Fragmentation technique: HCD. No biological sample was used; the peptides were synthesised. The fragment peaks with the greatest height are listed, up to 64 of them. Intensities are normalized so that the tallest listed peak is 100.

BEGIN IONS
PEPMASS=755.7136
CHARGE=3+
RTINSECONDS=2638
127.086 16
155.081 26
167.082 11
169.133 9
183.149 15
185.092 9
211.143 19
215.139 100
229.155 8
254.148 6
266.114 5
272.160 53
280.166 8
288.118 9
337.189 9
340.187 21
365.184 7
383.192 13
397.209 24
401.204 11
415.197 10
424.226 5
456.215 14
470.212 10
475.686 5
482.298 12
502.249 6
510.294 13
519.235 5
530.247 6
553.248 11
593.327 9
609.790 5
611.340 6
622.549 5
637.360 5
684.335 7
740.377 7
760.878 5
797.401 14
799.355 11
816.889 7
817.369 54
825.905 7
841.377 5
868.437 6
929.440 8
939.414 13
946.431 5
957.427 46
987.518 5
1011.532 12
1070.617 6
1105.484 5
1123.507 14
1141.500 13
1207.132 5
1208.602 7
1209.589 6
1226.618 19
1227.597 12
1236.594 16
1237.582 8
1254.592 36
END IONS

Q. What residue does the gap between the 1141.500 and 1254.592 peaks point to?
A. The separation is 113.092, consistent with leucine or isoleucine (L/I) at residue mass 113.084.

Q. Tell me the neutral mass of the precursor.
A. A neutral mass of 2264.119 Da follows from (m/z − 1.00728) × 3.

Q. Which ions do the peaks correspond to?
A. 215.14 is y2 | 272.16 is y3 | 401.20 is y4 | 502.25 is y5 | 1011.53 is y10 | 415.20 is b3 | 684.34 is b6 | 799.36 is b7 | 957.43 is b9 | 1141.50 is b11 | 1254.59 is b12 | 797.40 is b15^2+ | 825.91 is b16^2+ | 254.15 is y3-H2O | 383.19 is y4-H2O | 939.41 is b9-H2O | 470.21 is b9-H2O^2+ | 519.24 is b10-NH3^2+ | 1123.51 is b11-H2O | 1236.59 is b12-H2O | 1237.58 is b12-NH3 | 816.89 is b16-H2O^2+ | 127.09 is int. GP-CO | 155.08 is int. GP | 167.08 is int. PS-H2O | 183.15 is int. LP-CO | 185.09 is int. PS | 211.14 is int. LP | 288.12 is int. TAD | 340.19 is int. PLE | 397.21 is int. PLEG | 510.29 is int. PLEGI | 611.34 is int. PLEGIT

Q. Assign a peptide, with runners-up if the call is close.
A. EERPTADSAPSLPLEGITEGPV (firm)